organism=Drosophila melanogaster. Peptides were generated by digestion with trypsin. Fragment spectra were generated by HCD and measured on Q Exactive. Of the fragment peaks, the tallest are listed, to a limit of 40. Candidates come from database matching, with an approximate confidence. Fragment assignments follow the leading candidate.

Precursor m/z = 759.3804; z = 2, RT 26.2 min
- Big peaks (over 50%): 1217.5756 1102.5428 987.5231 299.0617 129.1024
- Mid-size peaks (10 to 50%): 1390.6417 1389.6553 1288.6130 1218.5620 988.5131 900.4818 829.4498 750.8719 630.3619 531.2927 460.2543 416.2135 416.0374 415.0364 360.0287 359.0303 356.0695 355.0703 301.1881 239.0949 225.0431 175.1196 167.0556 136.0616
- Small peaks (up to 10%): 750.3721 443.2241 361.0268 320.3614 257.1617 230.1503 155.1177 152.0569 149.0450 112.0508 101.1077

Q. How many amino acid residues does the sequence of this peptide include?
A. Peptide length = 16 residues.

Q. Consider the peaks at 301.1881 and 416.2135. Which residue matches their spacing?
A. The residue mass of asparagine (N) with deamidation is 115.0269, which matches the gap of 115.0254.

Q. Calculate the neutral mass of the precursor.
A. Taking the proton mass 1.00728 off the m/z and then multiplying by 2 gives 1516.746 Da.

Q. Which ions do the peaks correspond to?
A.
- y1 +R, 175.1196
- y4 +PTS, 460.2543
- y5 +A, 531.2927
- y6 +V, 630.3619
- y9 +AGA, 829.4498
- y10 +A, 900.4818
- y11 +S, 987.5231
- y12 +D, 1102.5428
- y13 +N(deam), 1217.5756
- y14 +A, 1288.6130
- y15 +T, 1389.6553
- b2 +KT, 230.1503
- b3 +A, 301.1881
- b4 +N(deam), 416.2135
- y4-NH3, 443.2241
- a1, 101.1077
- precursor-H2O^2, 750.3721
- precursor-NH3^2, 750.8719

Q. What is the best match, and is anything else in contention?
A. KTAN(deam)DSAAGAVAPTSR (0.99)

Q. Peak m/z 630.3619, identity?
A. m/z 630.3619, ion y6, the last 6 residues (VAPTSR), charge 1+.

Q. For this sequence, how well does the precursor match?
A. Compared with the calculated m/z (759.3814), the error amounts to -1.3 ppm.